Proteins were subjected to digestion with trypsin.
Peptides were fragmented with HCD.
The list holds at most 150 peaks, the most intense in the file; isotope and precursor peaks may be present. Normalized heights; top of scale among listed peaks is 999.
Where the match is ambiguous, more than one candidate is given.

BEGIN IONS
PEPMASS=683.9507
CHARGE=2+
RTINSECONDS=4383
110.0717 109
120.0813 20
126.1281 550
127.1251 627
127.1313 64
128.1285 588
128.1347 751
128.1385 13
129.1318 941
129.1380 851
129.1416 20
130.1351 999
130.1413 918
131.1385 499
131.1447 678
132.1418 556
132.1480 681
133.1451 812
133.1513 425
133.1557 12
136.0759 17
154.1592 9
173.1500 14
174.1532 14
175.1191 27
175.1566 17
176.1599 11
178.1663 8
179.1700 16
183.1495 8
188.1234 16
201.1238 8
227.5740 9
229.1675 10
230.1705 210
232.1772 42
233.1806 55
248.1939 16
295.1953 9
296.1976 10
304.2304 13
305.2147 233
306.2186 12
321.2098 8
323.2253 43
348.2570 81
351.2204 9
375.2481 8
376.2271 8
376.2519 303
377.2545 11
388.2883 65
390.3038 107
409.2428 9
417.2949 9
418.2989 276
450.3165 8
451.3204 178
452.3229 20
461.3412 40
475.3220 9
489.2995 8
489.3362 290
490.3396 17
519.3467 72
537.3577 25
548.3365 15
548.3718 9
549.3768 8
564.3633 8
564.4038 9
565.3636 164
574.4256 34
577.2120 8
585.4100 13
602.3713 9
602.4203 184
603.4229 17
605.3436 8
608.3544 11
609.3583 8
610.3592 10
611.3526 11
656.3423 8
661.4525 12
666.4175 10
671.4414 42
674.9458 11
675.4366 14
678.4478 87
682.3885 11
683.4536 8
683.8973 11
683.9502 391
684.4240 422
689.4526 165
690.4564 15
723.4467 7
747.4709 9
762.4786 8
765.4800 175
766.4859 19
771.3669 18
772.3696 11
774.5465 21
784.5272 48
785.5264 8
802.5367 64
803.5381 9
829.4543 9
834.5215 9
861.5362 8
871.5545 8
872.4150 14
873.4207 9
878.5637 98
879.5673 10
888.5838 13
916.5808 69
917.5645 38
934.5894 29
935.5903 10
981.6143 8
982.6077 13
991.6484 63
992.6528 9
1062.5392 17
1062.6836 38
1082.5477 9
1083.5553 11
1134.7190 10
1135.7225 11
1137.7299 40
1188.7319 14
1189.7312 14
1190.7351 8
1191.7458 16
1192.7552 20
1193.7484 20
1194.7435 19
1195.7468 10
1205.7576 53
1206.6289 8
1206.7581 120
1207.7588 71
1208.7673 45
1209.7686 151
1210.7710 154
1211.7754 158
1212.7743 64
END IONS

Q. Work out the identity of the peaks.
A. y1 451.3204; y2 565.3636; y3 678.4478; y4 765.4800; y5 878.5637; y6 991.6484; b1 376.2519; b2 489.3362; b3 602.4203; b4 689.4526; b5 802.5367; b6 916.5808; y2-NH3 548.3365; y4-H2O 747.4709; y5-NH3 861.5362; b4-H2O 671.4414; b5-H2O 784.5272; a1 348.2570; a2 461.3412; a3 574.4256; a5 774.5465; a6 888.5838; precursor-H2O²⁺ 674.9458; precursor-NH3²⁺ 675.4366; precursor²⁺ 683.9502; internal LS 201.1238; intact tag 305.2147; reporter 126.1281; reporter 127.1251; reporter 127.1313; reporter 128.1285; reporter 128.1347; reporter 128.1385; reporter 129.1318; reporter 129.1380; reporter 129.1416; reporter 130.1351; reporter 130.1413; reporter 131.1385; reporter 131.1447; reporter 132.1418; reporter 132.1480; reporter 133.1451; reporter 133.1513; reporter 133.1557; intact tag isotope 306.2186; b1 isotope 377.2545; y1 isotope 452.3229; b2 isotope 490.3396; b3 isotope 603.4229; b4 isotope 690.4564; y4 isotope 766.4859; b5-H2O isotope 785.5264; b5 isotope 803.5381; y5 isotope 879.5673; y6 isotope 992.6528

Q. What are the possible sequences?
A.
  [TMTpro]-ALLSLNK[TMTpro], 99%

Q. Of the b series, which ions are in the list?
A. b1, b2, b3, b4, b5 and b6.

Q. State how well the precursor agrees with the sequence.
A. Calculated m/z 683.9493 implies an error of +2.0 ppm.

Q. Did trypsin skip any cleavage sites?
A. No missed sites.